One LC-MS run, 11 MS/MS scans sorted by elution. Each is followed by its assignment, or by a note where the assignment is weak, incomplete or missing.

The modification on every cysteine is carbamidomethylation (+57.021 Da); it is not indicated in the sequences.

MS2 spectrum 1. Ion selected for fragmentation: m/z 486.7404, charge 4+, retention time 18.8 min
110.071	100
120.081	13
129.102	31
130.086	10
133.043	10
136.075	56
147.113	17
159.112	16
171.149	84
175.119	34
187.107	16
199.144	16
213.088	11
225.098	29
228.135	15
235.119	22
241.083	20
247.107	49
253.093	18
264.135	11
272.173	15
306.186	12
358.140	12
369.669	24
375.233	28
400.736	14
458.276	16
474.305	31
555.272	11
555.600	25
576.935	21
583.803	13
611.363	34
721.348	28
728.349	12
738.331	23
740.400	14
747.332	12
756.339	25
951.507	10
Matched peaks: 175.12 is y1 +R; 375.23 is y3 +SL; 474.31 is y4 +V; 611.36 is y5 +H; 306.19 is y5(2+); 740.40 is y6 +E; 199.14 is b2 +VV; 951.51 is y8-64; 171.15 is a2; 159.11 is internal VS-28; 187.11 is internal VS; 225.10 is internal SH; 228.14 is internal VQ; 110.07 is Imm-H; 136.08 is Imm-Y
Sequences that fit:
1) VVQYSHSQM[Oxidation]QEHVSLR, 0.90
Calculated mass: 1942.9319 Da | Mass error: +0.3 ppm | Matched intensity: 52% | Protein's organism: Homo sapiens

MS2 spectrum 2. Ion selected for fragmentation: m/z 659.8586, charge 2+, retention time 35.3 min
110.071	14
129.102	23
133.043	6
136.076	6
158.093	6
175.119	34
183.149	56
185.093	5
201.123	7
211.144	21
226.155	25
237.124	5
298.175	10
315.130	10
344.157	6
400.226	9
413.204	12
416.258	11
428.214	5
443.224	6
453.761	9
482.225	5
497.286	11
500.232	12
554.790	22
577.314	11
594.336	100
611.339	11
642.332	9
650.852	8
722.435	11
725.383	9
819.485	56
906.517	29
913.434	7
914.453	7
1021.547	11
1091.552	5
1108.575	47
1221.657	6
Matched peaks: 175.12 is y1 +R; 400.23 is y3 +PQ; 497.29 is y4 +P; 594.34 is y5 +P; 722.44 is y6 +K; 819.49 is y7 +P; 906.52 is y8 +S; 453.76 is y8(2+); 1021.55 is y9 +D; 1108.58 is y10 +S; 554.79 is y10(2+); 1221.66 is y11 +I; 611.34 is y11(2+); 211.14 is b2 +PI; 298.18 is b3 +S; 413.20 is b4 +D; 500.23 is b5 +S; 725.38 is b7 +PK; 158.09 is y1-17; 577.31 is y5-17; 1091.55 is y10-17; 482.23 is b5-18; 183.15 is a2; 650.85 is p-18(2+); 185.09 is internal SP; 201.12 is internal IS; 226.16 is internal PK; 428.21 is internal DSPK
Sequences that fit:
1) PISDSPKPPPQR, 0.99
Calculated mass: 1317.7041 Da | Mass error: -1.1 ppm | Matched intensity: 84% | Protein's organism: Homo sapiens

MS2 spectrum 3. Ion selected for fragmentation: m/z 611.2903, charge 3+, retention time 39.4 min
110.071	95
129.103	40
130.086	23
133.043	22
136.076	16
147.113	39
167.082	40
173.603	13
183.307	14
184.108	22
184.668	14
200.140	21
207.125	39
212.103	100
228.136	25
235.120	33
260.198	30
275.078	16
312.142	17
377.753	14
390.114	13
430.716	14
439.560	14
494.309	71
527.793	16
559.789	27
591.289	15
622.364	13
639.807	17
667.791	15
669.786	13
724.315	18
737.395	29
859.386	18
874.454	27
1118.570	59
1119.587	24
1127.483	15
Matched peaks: 147.11 is y1 +K; 260.20 is y2 +L; 494.31 is y4 +PH; 622.36 is y5 +Q; 737.40 is y6 +D; 874.45 is y7 +H; 1118.57 is y9 +PF; 559.79 is y9(2+); 639.81 is y10(2+) +C; 212.10 is b2 +PN; 669.79 is b11(2+); 129.10 is y1-18; 130.09 is y1-17; 859.39 is y14-17(2+); 184.11 is a2; 200.14 is internal NL-28; 207.13 is internal PH-28; 228.14 is internal NL; 235.12 is internal PH; 110.07 is Imm-H; 133.04 is Imm-C(cam)
Sequences that fit:
1) PNLDNCPFHDQPHLK, 0.99
Calculated mass: 1830.8472 Da | Mass error: +1.0 ppm | Matched intensity: 73% | Protein's organism: Homo sapiens

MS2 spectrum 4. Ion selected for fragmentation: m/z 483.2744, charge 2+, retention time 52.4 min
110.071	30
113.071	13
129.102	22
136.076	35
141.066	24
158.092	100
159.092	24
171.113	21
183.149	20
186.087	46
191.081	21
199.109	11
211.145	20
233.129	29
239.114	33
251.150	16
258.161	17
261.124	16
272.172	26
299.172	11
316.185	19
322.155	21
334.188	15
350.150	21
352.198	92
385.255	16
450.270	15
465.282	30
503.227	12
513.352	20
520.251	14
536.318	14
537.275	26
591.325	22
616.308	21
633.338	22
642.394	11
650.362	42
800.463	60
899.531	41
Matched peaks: 316.19 is y3 +PLS; 334.19 is y6(2+) +THL; 186.09 is b2 +NA; 299.17 is b3 +I; 537.28 is b5 +TH; 650.36 is b6 +L; 520.25 is b5-17; 633.34 is b6-17; 158.09 is a2; 352.20 is internal ITH; 465.28 is internal ITHL; 110.07 is Imm-H
Sequences that fit:
1) NAITHLPLS, 0.95
Calculated mass: 964.5342 Da | Mass error: +0.1 ppm | Matched intensity: 42% | Protein's organism: Homo sapiens

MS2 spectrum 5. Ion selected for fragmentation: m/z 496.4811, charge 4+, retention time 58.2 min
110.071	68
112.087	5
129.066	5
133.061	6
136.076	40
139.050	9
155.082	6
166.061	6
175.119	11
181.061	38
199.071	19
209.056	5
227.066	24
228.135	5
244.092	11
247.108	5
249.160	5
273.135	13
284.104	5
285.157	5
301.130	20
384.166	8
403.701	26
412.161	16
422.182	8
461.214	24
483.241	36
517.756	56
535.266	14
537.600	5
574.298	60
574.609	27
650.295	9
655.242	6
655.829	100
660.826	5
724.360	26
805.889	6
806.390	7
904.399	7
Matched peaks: 175.12 is y1 +R; 422.18 is y3 +SC; 535.27 is y4 +L; 650.30 is y5 +N[Deamidated]; 806.39 is y6 +R; 403.70 is y6(2+); 461.21 is y7(2+) +D; 517.76 is y8(2+) +L; 574.30 is y9(2+) +L; 655.83 is y10(2+) +Y; 724.36 is y11(2+) +H; 483.24 is y11(3+); 805.89 is y12(2+) +Y; 537.60 is y12(3+); 904.40 is y7-17; 227.07 is b2-18; 655.24 is b5-18; 244.09 is internal DQ; 273.14 is internal YH-28; 301.13 is internal YH; 110.07 is Imm-H; 112.09 is Imm-R-17; 136.08 is Imm-Y
Sequences that fit:
1) EDQYHYLLDRN[Deamidated]LSCR, 0.99
Calculated mass: 1981.8952 Da | Mass error: +0.0 ppm | Matched intensity: 77% | Protein's organism: Homo sapiens

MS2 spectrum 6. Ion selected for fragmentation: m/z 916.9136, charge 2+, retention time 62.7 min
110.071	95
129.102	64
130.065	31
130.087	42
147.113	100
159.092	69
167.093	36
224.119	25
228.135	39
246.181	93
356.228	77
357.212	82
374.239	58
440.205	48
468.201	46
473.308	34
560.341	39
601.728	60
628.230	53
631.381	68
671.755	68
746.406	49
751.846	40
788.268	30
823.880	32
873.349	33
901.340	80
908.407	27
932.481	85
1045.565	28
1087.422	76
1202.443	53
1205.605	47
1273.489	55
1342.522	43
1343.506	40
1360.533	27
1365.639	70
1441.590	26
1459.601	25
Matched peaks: 147.11 is y1 +K; 246.18 is y2 +V; 374.24 is y3 +Q; 473.31 is y4 +V; 560.34 is y5 +S; 631.38 is y6 +A; 746.41 is y7 +D; 932.48 is y8 +W; 1045.57 is y9 +L; 1205.61 is y10 +C; 1365.64 is y11 +C; 751.85 is y12(2+) +H; 823.88 is y14(2+) +SG; 468.20 is b4; 628.23 is b5 +C; 788.27 is b6 +C; 901.34 is b7 +L; 1087.42 is b8 +W; 1202.44 is b9 +D; 601.73 is b9(2+); 1273.49 is b10 +A; 1360.53 is b11 +S; 1459.60 is b12 +V; 129.10 is y1-18; 130.09 is y1-17; 356.23 is y3-18; 357.21 is y3-17; 1342.52 is b11-18; 671.76 is b11-18(2+); 1441.59 is b12-18; 440.21 is a4; 873.35 is a7; 908.41 is p-17(2+); 228.14 is internal VQ; 110.07 is Imm-H; 159.09 is Imm-W
Sequences that fit:
1) WSGHCCLWDASVQVK, 0.99
Calculated mass: 1831.8134 Da | Mass error: -0.4 ppm | Matched intensity: 94% | Protein's organism: Homo sapiens

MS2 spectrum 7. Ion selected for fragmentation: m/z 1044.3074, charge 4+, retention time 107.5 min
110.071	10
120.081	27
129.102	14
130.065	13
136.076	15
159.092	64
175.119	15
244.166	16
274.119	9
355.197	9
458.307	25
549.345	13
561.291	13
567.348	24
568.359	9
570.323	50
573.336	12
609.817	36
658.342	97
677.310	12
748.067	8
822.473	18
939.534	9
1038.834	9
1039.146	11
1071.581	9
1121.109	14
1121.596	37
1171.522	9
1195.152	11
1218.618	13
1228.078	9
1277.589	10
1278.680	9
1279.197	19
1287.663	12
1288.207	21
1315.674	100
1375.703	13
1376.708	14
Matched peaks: 175.12 is y1 +R; 458.31 is y4 +GII; 573.34 is y5 +N[Deamidated]; 561.29 is y10(2+); 1218.62 is y11 +P; 609.82 is y11(2+); 1315.67 is y12 +P; 658.34 is y12(2+); 567.35 is b5; 822.47 is b8 +PSA; 1071.58 is b21(2+); 1121.11 is b22(2+) +V; 549.35 is b5-18; 1278.68 is b25-18(2+); 1279.20 is b25-17(2+); 274.12 is internal SW; 355.20 is internal PEK; 110.07 is Imm-H; 120.08 is Imm-F; 159.09 is Imm-W
Sequences that fit:
1) LPEKVPSAPPQEVTLKPGN[Deamidated]GTVFVSWVPPPAENHN[Deamidated]GIIR, 0.65
2) something unlisted, 0.35

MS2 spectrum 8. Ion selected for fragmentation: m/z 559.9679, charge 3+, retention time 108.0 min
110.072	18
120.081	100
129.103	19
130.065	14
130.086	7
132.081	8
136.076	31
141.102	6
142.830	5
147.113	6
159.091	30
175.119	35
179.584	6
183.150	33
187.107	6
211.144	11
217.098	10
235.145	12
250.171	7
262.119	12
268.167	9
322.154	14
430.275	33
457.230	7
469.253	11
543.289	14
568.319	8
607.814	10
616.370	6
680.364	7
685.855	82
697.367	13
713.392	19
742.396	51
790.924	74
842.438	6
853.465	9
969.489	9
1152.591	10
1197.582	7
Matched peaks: 175.12 is y1 +R; 430.28 is y4 +AAI; 713.39 is y7 +PAD; 842.44 is y8 +E; 543.29 is y10(2+) +SR; 607.81 is y11(2+) +E; 685.86 is y13(2+) +GV; 742.40 is y14(2+) +I; 790.92 is y15(2+) +P; 680.36 is b7; 1197.58 is y11-17; 183.15 is internal PI-28; 211.14 is internal PI; 268.17 is internal PIG
Sequences that fit:
1) PPIGVESREPADAAIR, 0.99
Calculated mass: 1676.8846 Da | Mass error: -1.6 ppm | Matched intensity: 51% | Protein's organism: Homo sapiens

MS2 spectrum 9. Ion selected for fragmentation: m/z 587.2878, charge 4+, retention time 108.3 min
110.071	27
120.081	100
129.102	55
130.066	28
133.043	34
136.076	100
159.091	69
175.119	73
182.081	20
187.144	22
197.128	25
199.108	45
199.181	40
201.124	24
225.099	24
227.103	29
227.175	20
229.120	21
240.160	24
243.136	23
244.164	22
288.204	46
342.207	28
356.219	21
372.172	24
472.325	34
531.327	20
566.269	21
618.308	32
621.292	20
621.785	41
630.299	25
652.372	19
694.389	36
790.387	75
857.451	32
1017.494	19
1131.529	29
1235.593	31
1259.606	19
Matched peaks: 175.12 is y1 +R; 288.20 is y2 +L; 531.33 is y4 +DK; 694.39 is y5 +Y; 857.45 is y6 +Y; 1017.49 is y7 +C; 1131.53 is y8 +N; 566.27 is y8(2+); 1259.61 is y9 +Q; 630.30 is y9(2+); 227.18 is b2 +IL; 356.22 is b3 +E; 621.29 is y9-18(2+); 621.79 is y9-17(2+); 199.18 is a2; 201.12 is internal DI-28; 229.12 is internal DI; 243.14 is internal LE; 133.04 is Imm-C(cam); 136.08 is Imm-Y
Sequences that fit:
1) ILEMDIEEIQNCYYDKLR with an M+1 precursor, 0.99
Calculated mass: 2344.1079 Da | Matched intensity: 48% | Protein's organism: Homo sapiens

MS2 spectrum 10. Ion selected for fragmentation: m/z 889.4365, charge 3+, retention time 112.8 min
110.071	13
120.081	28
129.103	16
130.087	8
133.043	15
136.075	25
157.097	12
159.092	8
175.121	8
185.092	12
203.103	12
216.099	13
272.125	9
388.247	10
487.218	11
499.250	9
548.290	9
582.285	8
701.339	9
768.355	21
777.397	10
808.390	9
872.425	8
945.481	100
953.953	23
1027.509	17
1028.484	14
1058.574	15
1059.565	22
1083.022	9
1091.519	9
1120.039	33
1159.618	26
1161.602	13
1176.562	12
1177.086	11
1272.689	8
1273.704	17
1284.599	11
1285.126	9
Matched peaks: 175.12 is y1 +R; 388.25 is y3 +GR; 808.39 is y15(2+); 872.43 is y16(2+) +Q; 953.95 is y17(2+) +Y; 1027.51 is y18(2+) +F; 1091.52 is y19(2+) +Q; 1120.04 is y20(2+) +G; 1176.56 is y21(2+) +L; 157.10 is b2 +VG; 1083.02 is y19-17(2+); 129.10 is a2; 216.10 is internal GGT; 120.08 is Imm-F; 136.08 is Imm-Y; 159.09 is Imm-W
Sequences that fit:
1) VGGTLGQFYQEVLWGSPAASDDGRR, 0.90
Calculated mass: 2665.2885 Da | Mass error: -0.3 ppm | Matched intensity: 38% | Protein's organism: Homo sapiens

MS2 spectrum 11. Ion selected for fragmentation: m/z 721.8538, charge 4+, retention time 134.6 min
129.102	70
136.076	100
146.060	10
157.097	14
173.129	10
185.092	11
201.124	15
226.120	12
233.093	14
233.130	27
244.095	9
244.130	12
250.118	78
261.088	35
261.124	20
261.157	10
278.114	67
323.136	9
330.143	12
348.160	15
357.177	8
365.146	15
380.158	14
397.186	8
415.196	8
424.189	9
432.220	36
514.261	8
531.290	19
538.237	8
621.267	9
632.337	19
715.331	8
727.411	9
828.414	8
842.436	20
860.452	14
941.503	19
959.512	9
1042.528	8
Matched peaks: none
Sequences that fit: no reliable match

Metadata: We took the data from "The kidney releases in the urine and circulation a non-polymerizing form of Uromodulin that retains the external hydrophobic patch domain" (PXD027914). Species of origin: Homo sapiens. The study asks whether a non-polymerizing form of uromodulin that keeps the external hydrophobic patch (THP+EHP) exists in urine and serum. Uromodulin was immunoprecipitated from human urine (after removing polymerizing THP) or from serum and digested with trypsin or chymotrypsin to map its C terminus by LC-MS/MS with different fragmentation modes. The sample: material: urine; method: Orbitrap Exploris 480, FAIMS 3 compensation voltages, 180 min gradient. Peptides were produced with trypsin as the protease. Fragment ions were generated by HCD.